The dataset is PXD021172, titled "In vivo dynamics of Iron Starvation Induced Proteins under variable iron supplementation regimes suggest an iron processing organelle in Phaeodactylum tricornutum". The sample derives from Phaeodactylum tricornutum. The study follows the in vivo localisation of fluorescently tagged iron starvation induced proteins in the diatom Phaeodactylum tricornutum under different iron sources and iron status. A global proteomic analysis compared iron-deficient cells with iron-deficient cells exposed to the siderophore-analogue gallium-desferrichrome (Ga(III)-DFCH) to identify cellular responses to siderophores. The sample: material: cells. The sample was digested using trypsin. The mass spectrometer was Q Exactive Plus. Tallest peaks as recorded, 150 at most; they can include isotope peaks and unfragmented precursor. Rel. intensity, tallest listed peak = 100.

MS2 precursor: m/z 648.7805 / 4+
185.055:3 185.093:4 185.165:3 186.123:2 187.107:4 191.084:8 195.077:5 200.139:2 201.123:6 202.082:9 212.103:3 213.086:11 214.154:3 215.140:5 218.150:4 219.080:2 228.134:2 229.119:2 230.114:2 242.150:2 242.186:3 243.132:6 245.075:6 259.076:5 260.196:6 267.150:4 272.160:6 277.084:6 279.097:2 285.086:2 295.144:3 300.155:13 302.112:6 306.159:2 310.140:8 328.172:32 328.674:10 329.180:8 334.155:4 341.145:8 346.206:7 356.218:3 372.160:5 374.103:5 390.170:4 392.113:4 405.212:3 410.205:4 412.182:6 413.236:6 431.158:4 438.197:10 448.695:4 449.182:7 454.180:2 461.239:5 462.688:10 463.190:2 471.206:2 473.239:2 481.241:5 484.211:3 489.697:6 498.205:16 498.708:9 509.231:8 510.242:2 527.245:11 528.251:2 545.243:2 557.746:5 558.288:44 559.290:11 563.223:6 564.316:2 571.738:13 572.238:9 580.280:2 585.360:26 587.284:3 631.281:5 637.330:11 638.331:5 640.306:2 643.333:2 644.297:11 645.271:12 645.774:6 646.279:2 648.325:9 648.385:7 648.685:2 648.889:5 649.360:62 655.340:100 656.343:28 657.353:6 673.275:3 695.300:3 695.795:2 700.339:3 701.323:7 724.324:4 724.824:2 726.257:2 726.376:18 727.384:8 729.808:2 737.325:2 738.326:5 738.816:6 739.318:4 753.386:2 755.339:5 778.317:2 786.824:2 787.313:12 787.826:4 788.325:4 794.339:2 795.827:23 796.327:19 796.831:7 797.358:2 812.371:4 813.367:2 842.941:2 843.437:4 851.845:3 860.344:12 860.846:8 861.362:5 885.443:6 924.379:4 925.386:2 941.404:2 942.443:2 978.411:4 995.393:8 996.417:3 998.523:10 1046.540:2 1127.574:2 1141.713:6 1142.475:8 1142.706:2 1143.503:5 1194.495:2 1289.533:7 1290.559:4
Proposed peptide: NSGGGHYNHAFFWDEM[+15.9949]APPDQAK (prob. 99%)
PTMs: oxidation on M16 | Formula: C115H154N32O36S | Calculated mass: 2591.0924 Da | Error: +0.2 ppm | Protein match: Superoxide dismutase (PTTT1_LOCUS13902, A0A8J9S3M0) | Organism: Phaeodactylum tricornutum | Neutral mass: 2591.093 Da | Residues the ladder does not order: N1-S2, G3-Y7, A22-K23
Assignments:
  218.150 y2+
  346.206 y3+
  461.239 y4+
  558.288 y5+
  655.340 y6+
  328.172 y6++
  726.376 y7+
  202.082 b2+
  673.275 b7+
  787.313 b8+
  924.379 b9+
  462.688 b9++
  995.393 b10+
  498.205 b10++
  1142.475 b11+
  571.738 b11++
  1289.533 b12+
  645.271 b12++
  738.326 b13++
  795.827 b14++
  860.344 b15++
  200.139 y2-H2O+
  201.123 y2-NH3+
  329.180 y3-NH3+
  637.330 y6-H2O+
  185.055 b2-NH3+
  454.180 b9-NH3++
  489.697 b10-NH3++
  563.223 b11-NH3++
  729.808 b13-NH3++
  786.824 b14-H2O++
  851.845 b15-NH3++
  185.093 internal PD-CO
  191.084 internal M[+15.9949]A-CO
  213.086 internal PD
  219.080 internal M[+15.9949]A
  245.075 internal DE
  259.076 internal EM[+15.9949]-H2O
  267.150 internal FF-CO
  277.084 internal EM[+15.9949]
  295.144 internal FF
  302.112 internal WD
  306.159 internal FW-CO
  310.140 internal PPD
  334.155 internal FW
  341.145 internal PDQ
  374.103 internal DEM[+15.9949]-H2O
  392.113 internal DEM[+15.9949]
  412.182 internal PDQA
  431.158 internal WDE
  438.197 internal PPDQ
  449.182 internal FWD
  509.231 internal PPDQA
  328.674 y6++ isotope
  463.190 b9++ isotope
  498.708 b10++ isotope
  559.290 y5+ isotope
  572.238 b11++ isotope
  638.331 y6-H2O+ isotope
  645.774 b12++ isotope
  646.279 b12++ 2nd isotope
  656.343 y6+ isotope
  727.384 y7+ isotope
  796.327 b14++ isotope
  796.831 b14++ 2nd isotope
  860.846 b15++ isotope
  925.386 b9+ isotope